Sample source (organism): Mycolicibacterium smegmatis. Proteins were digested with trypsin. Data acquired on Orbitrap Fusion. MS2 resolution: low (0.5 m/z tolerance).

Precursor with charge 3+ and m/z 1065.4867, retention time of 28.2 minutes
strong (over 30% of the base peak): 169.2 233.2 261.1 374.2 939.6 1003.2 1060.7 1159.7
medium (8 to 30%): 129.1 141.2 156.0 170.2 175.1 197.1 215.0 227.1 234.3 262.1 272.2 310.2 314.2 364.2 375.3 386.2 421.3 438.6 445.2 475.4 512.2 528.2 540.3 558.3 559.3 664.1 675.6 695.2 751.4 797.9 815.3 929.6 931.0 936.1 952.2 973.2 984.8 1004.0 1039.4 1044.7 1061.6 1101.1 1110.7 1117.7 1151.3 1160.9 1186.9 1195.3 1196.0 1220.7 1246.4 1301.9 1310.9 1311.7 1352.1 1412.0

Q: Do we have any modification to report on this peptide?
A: Yes, it has oxidation on M1.

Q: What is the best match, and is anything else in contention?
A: M(+15.99)ILTTETAVVDKPADEDEHGHGHHHGHAH (99%)

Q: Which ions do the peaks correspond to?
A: y1 at 156.0, y2 at 227.1, y3 at 364.2, y4 at 421.3, y6 at 695.2, y8(2+) at 445.2, y18(2+) at 1003.2, y19(2+) at 1060.7, y21(2+) at 1159.7, y22(2+) at 1195.3, b2 at 261.1, b3 at 374.2, b4 at 475.4, y5-H2O at 540.3, y20-H2O(2+) at 1101.1, a2 at 233.2, y5 or b5-H2O at 558.3, b3 isotope at 375.3